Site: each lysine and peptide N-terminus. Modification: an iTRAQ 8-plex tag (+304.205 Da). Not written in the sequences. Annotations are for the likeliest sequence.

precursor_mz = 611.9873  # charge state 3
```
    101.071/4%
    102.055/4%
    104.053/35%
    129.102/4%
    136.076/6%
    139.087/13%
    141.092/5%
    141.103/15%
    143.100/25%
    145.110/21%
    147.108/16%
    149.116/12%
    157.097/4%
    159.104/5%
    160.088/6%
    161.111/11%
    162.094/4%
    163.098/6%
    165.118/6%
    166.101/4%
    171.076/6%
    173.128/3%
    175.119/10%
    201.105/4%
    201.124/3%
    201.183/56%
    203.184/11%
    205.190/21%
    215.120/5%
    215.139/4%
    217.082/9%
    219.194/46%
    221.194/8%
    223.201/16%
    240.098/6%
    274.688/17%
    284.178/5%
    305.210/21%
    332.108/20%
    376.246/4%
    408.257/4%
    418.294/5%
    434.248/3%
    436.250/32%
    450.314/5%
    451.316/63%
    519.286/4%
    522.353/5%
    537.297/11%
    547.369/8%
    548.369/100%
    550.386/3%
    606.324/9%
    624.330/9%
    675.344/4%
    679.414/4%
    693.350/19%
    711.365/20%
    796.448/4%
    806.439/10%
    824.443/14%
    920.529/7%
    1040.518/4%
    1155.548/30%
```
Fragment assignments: 451.32 y1+, 548.37 y2+, 274.69 y2++, 679.41 y3+, 436.25 b1+, 537.30 b2+, 624.33 b3+, 711.37 b4+, 824.44 b5+, 1040.52 b7+, 1155.55 b8+, 519.29 b2-H2O+, 606.32 b3-H2O+, 693.35 b4-H2O+, 806.44 b5-H2O+, 408.26 a1+, 796.45 a5+, 173.13 SL-CO internal, 201.12 SL internal, 215.14 LT internal, 217.08 TD internal, 332.11 TDD internal, 104.05 Imm-M, 305.21 tag ion
Peptide: MTSSLTDDMPK
Match probability: 0.99
PTMs: only the fixed ones
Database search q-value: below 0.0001
Species: Acanthochromis polyacanthus
Neutral mass: 1832.940 Da
Order not fixed by the main ion series: T6-D7

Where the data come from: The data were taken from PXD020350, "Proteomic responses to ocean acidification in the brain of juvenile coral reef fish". Material from Acanthochromis polyacanthus was analysed. The peptides come from proteins digested with trypsin. The data come from Q Exactive HF.